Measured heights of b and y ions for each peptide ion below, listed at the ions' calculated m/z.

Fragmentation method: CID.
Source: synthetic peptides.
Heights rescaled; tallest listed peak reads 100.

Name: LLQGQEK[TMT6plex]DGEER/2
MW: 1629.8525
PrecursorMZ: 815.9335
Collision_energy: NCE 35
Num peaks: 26
304.162 27 y2
355.234 4 b3
412.255 2 b4
481.759 6 y6(2+)
490.226 87 y4
513.811 1 b7(2+)
540.314 2 b5
571.324 1 b8(2+)
605.253 10 y5
610.309 3 y8(2+)
638.820 10 y9(2+)
664.356 3 b10(2+)
669.357 3 b6
702.849 13 y10(2+)
728.878 2 b11(2+)
759.391 16 y11(2+)
962.510 4 y6
1026.615 5 b7
1091.553 3 y7
1141.641 100 b8
1198.663 2 b9
1219.612 1 y8
1276.633 14 y9
1327.706 29 b10
1404.692 1 y10
1456.748 14 b11

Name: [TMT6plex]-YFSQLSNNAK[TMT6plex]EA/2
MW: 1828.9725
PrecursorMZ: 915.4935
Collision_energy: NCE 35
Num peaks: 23
393.234 17 b1
481.759 1 y7(2+)
540.302 20 b2
576.355 10 y3
602.330 1 y9(2+)
627.334 21 b3
647.393 10 y4
719.380 2 y11(2+)
755.393 49 b4
761.435 13 y5
806.448 60 b10(2+)
868.477 30 b5
870.970 100 b11(2+)
875.478 21 y6
955.509 11 b6
962.510 39 y7
1069.552 9 b7
1075.594 24 y8
1183.594 8 b8
1203.653 20 y9
1254.632 11 b9
1290.685 24 y10
1437.754 20 y11

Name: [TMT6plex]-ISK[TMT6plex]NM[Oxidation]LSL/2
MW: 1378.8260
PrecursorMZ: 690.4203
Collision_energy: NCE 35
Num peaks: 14
343.254 23 b1
430.286 7 b2
451.297 19 b4(2+)
479.253 9 y4
524.815 40 b5(2+)
581.357 94 b6(2+)
593.296 77 y5
624.873 100 b7(2+)
787.544 5 b3
901.587 5 b4
950.554 7 y6
1037.586 36 y7
1048.623 1 b5
1161.707 11 b6

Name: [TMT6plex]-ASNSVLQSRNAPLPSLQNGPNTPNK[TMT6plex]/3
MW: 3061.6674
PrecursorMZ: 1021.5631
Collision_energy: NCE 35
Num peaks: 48
376.276 29 y1
490.319 8 y2
502.282 8 b3
586.833 8 b9(2+)
587.371 54 y3
589.314 8 b4
599.823 4 y9(2+)
643.854 12 b10(2+)
679.373 21 b11(2+)
688.419 33 y4
699.881 8 y11(2+)
727.899 21 b12(2+)
748.407 12 y12(2+)
784.441 62 b13(2+)
801.467 12 b6
802.462 25 y5
804.949 8 y13(2+)
832.968 12 b14(2+)
853.475 12 y14(2+)
876.484 38 b15(2+)
888.994 12 y15(2+)
899.515 29 y6
929.525 25 b7
933.026 25 b16(2+)
946.015 12 y16(2+)
956.536 100 y7
997.055 29 b17(2+)
1054.077 17 b18(2+)
1067.582 8 y18(2+)
1070.579 8 y8
1082.587 17 b19(2+)
1131.114 8 b20(2+)
1131.611 21 y19(2+)
1172.658 4 b9
1188.135 21 b21(2+)
1198.638 12 y9
1237.688 4 y21(2+)
1238.659 25 b22(2+)
1286.701 4 b10
1311.722 4 y10
1338.225 4 y23(2+)
1344.207 4 b24(2+)
1357.739 12 b11
1381.741 17 y24(2+)
1454.791 50 b12
1495.807 8 y12
1567.875 12 b13
1776.981 4 y15

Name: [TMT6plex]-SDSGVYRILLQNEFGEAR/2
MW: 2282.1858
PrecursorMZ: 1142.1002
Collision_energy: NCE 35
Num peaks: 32
432.220 4 y4
576.283 1 b4
579.289 7 y5
675.351 2 b5
708.331 1 y6
788.438 2 b12(2+)
804.928 1 y13(2+)
822.374 3 y7
838.414 3 b6
852.960 3 b13(2+)
854.462 1 y14(2+)
882.973 3 y15(2+)
926.489 100 y16(2+)
950.433 3 y8
955.004 2 b15(2+)
984.003 2 y17(2+)
994.516 5 b7
1019.526 6 b16(2+)
1055.044 9 b17(2+)
1063.517 16 y9
1107.600 3 b8
1176.601 3 y10
1220.684 1 b9
1289.685 5 y11
1333.768 2 b10
1445.786 1 y12
1461.826 2 b11
1575.869 3 b12
1608.849 1 y13
1704.912 8 b13
1851.980 3 b14
1909.002 2 b15

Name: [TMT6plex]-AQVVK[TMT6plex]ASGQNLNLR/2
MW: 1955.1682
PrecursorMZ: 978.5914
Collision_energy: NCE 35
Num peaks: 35
301.207 13 b1
402.246 8 y3
429.266 55 b2
515.330 9 y4
528.334 51 b3
571.869 5 b7(2+)
600.379 4 b8(2+)
627.403 37 b4
629.373 12 y5
664.409 4 b9(2+)
665.394 17 y10(2+)
714.928 22 y11(2+)
721.430 37 b10(2+)
757.432 11 y6
764.462 23 y12(2+)
777.972 27 b11(2+)
814.453 42 y7
828.491 44 y13(2+)
834.994 100 b12(2+)
891.536 70 b13(2+)
901.485 87 y8
972.522 15 y9
984.661 43 b5
1055.698 38 b6
1142.730 21 b7
1199.751 9 b8
1327.810 14 b9
1329.780 61 y10
1428.848 52 y11
1441.853 13 b10
1527.917 27 y12
1554.937 9 b11
1655.975 17 y13
1668.980 11 b12
1782.064 27 b13

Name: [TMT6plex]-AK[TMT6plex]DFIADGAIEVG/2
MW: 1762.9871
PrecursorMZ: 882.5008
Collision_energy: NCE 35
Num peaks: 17
552.845 3 b6(2+)
610.358 37 b7(2+)
638.869 9 b8(2+)
660.320 3 y7
674.387 41 b9(2+)
731.357 39 y8
773.492 12 b3
795.451 100 b11(2+)
844.985 55 b12(2+)
920.561 1 b4
991.509 1 y10
1033.645 4 b5
1104.682 3 b6
1219.709 4 b7
1347.767 3 b9
1460.851 1 b10
1589.894 1 b11

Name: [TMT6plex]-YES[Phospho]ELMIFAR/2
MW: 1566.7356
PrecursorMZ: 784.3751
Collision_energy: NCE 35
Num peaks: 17
246.156 2 y2
393.224 32 y3
440.241 2 y7(2+)
506.309 100 y4
522.276 26 b2
523.741 16 y8(2+)
588.262 5 y9(2+)
637.349 89 y5
750.433 39 y6
818.317 9 b4
879.476 44 y7
931.401 21 b5
1046.474 16 y8
1062.442 30 b6
1175.517 25 y9
1322.594 7 b8
1393.631 7 b9

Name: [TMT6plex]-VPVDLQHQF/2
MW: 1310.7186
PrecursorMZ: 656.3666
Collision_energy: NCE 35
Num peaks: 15
294.145 3 y2
329.239 13 b1
431.204 13 y3
492.251 1 y8(2+)
509.798 27 b7(2+)
525.360 3 b3
559.262 8 y4
573.827 100 b8(2+)
640.387 27 b4
672.346 10 y5
753.471 6 b5
787.373 2 y6
881.529 43 b6
983.495 16 y8
1018.588 14 b7

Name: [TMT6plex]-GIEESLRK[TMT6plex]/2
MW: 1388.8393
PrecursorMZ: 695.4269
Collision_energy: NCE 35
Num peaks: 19
287.192 20 b1
366.750 12 y4(2+)
376.276 100 y1
400.276 23 b2
431.271 22 y5(2+)
495.793 3 y6(2+)
507.793 14 b7(2+)
529.318 57 b3
532.377 9 y2
552.335 4 y7(2+)
645.461 13 y3
658.361 67 b4
732.493 72 y4
745.393 16 b5
858.477 20 b6
861.536 54 y5
990.578 35 y6
1014.578 82 b7
1103.662 14 y7

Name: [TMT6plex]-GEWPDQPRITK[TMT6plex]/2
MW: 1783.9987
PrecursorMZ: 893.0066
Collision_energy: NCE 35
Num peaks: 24
287.192 2 b1
376.276 4 y1
416.234 18 b2
477.323 6 y2
486.314 18 y6(2+)
543.827 1 y7(2+)
590.407 3 y3
592.353 4 y8(2+)
598.307 3 b8(2+)
602.314 15 b3
654.849 1 b9(2+)
685.393 34 y9(2+)
699.366 1 b4
705.372 3 b10(2+)
746.509 2 y4
814.393 100 b5
843.561 13 y5
942.452 8 b6
971.620 67 y6
1086.647 2 y7
1183.700 20 y8
1195.606 3 b8
1369.779 10 y9
1409.737 3 b10

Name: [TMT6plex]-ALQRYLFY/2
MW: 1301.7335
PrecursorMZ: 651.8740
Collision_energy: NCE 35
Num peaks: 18
301.207 13 b1
329.150 14 y2
349.729 23 b4(2+)
381.203 1 y5(2+)
414.291 13 b2
431.261 18 b5(2+)
442.234 2 y3
487.803 43 b6(2+)
542.350 8 b3
561.337 100 b7(2+)
605.297 3 y4
698.451 3 b4
761.398 5 y5
861.514 2 b5
889.457 9 y6
974.598 12 b6
1002.541 17 y7
1121.667 4 b7

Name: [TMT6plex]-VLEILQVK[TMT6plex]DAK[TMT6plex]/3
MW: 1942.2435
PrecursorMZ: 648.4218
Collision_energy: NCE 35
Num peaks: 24
329.239 21 b1
376.276 16 y1
442.323 14 b2
447.313 89 y2
460.302 23 y4(2+)
509.837 21 y5(2+)
562.340 21 y3
571.365 33 b3
573.866 19 y6(2+)
630.408 37 y7(2+)
684.449 32 b4
686.950 42 y8(2+)
691.463 16 b8(2+)
748.976 100 b9(2+)
751.471 22 y9(2+)
784.495 16 b10(2+)
797.533 14 b5
808.013 66 y10(2+)
919.598 11 y4
925.592 15 b6
1018.666 8 y5
1024.660 8 b7
1146.725 3 y6
1259.809 3 y7

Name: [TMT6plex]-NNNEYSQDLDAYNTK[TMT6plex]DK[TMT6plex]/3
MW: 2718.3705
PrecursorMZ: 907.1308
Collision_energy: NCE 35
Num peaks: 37
344.213 3 b1
376.276 30 y1
424.784 2 y3(2+)
458.256 2 b2
475.308 6 y4(2+)
491.303 5 y2
532.329 4 y5(2+)
572.299 4 b3
613.861 11 y6(2+)
649.379 100 y7(2+)
701.342 16 b4
706.893 10 y8(2+)
763.435 46 y9(2+)
820.948 4 y10(2+)
848.561 8 y3
864.405 14 b5
884.978 2 y11(2+)
928.494 8 y12(2+)
949.608 5 y4
951.437 7 b6
1010.025 16 y13(2+)
1063.651 8 y5
1074.547 8 y14(2+)
1079.495 4 b7
1115.045 4 b15(2+)
1131.568 2 y15(2+)
1172.558 72 b16(2+)
1188.590 5 y16(2+)
1194.522 28 b8
1226.714 7 y6
1297.752 4 y7
1307.607 2 b9
1412.779 3 y8
1422.633 30 b10
1493.671 4 b11
1525.863 3 y9
1656.734 2 b12